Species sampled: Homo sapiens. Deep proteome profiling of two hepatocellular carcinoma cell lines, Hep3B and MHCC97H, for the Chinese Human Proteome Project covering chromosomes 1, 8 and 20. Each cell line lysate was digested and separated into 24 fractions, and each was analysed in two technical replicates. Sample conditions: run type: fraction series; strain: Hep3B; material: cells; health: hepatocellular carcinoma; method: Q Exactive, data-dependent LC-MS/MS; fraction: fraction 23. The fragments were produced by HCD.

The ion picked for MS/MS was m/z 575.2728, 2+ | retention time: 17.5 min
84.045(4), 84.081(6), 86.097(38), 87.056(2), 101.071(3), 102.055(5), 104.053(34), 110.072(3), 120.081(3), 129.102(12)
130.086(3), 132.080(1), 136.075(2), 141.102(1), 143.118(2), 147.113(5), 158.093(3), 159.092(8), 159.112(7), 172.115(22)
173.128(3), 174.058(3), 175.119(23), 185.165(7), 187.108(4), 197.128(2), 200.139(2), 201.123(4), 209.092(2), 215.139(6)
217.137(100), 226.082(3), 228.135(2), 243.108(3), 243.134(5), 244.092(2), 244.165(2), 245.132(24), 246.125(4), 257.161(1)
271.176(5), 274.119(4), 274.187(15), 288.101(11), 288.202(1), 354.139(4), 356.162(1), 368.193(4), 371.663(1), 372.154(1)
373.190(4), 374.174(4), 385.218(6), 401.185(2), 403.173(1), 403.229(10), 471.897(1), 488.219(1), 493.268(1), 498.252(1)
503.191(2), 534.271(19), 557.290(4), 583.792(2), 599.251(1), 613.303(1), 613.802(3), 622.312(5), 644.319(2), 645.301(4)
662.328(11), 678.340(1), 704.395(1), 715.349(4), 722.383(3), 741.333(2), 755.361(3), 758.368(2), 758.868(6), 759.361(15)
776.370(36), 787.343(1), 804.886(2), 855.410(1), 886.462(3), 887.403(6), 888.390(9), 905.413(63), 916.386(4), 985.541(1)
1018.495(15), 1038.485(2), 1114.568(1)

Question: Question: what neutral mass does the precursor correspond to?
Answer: 1148.531 Da; that is (m/z − 1.00728) times 2.

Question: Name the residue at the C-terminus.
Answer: Arginine, symbol R.

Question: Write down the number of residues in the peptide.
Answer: Number of residues: 9.

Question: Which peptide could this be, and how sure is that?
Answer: MLENQMEVR, 0.99

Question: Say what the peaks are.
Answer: imm. E-H2O = 84.045 | imm. L/I = 86.097 | imm. N = 87.056 | imm. Q = 101.071 | imm. E = 102.055 | imm. M = 104.053 | y1-NH3+ = 158.093 | y1+ = 175.119 | LE-CO internal = 215.139 | a2+ = 217.137 | EN-H2O internal = 226.082 | NQ internal = 243.108 | LE internal = 243.134 | EN internal = 244.092 | b2+ = 245.132 | y2-NH3+ = 257.161 | y2+ = 274.187 | ENQ-H2O internal = 354.139 | b3-H2O+ = 356.162 | ENQ internal = 372.154 | b3+ = 374.174 | y3-H2O+ = 385.218 | y3+ = 403.229 | b4+ = 488.219 | ENQM internal = 503.191 | y4+ = 534.271 | b5-NH3+ = 599.251 | y5-H2O+ = 644.319 | y5-NH3+ = 645.301 | y5+ = 662.328 | y6+ = 776.370 | y7-H2O+ = 887.403 | y7-NH3+ = 888.390 | y7+ = 905.413 | y8+ = 1018.495

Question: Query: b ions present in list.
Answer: b2, b3 and b4.

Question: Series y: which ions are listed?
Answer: y1, y2, y3, y4, y5, y6, y7 and y8.